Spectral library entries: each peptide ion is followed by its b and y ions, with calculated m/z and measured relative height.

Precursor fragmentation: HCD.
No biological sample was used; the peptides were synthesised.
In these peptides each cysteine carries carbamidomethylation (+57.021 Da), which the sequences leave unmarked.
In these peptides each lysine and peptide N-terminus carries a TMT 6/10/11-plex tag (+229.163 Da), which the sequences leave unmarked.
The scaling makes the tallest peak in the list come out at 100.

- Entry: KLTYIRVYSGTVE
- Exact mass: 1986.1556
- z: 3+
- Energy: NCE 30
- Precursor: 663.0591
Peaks
[148.060, 71] y1+, [247.129, 48] y2+, [294.218, 15] b1++, [348.177, 2] y3+, [350.760, 19] b2++
[401.284, 23] b3++, [482.815, 8] b4++, [539.357, 6] b5++, [617.408, 8] b6++, [666.942, 4] b7++
[748.474, 8] b8++, [791.990, 6] b9++, [820.500, 13] b10++, [871.024, 100] b11++, [920.558, 37] b12++
[1023.547, 2] y9+, [1186.610, 4] y10+, [1287.658, 4] y11+

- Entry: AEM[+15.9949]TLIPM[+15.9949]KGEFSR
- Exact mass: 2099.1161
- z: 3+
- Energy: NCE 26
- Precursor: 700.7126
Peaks
[409.219, 50] y3+, [598.818, 100] y8++, [678.333, 50] b4+, [711.902, 50] y10++, [791.417, 100] b5+
[904.501, 100] b6+, [1196.630, 50] y8+

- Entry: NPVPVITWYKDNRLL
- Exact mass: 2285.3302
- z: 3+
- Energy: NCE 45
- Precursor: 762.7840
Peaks
[132.102, 2] y1+, [245.186, 1] y2+, [344.213, 100] b1+, [401.287, 3] y3+, [441.266, 35] b2+
[515.330, 45] y4+, [540.334, 44] b3+, [630.357, 4] y5+, [637.387, 3] b4+, [668.882, 2] y8++
[719.406, 3] y9++, [736.456, 11] b5+, [775.948, 1] y10++, [849.540, 2] b6+, [874.009, 2] y12++
[987.615, 4] y6+, [1150.678, 3] y7+, [1336.757, 2] y8+, [1437.805, 2] y9+, [1747.010, 2] y12+

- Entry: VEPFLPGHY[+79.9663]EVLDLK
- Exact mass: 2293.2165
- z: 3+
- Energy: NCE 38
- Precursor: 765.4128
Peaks
[329.239, 23] b1+, [376.276, 63] y1+, [458.281, 63] b2+, [489.360, 87] y2+, [553.813, 25] b8++
[555.334, 12] b3+, [604.387, 51] y3+, [663.339, 23] y8++, [675.328, 34] b9++, [691.850, 6] y9++
[702.402, 80] b4+, [717.471, 57] y4+, [739.850, 47] b10++, [740.376, 71] y10++, [789.384, 13] b11++
[815.486, 100] b5+, [903.439, 8] b13++, [912.539, 3] b6+, [945.582, 23] y6+, [969.561, 34] b7+
[1188.611, 22] y7+, [1479.745, 5] y10+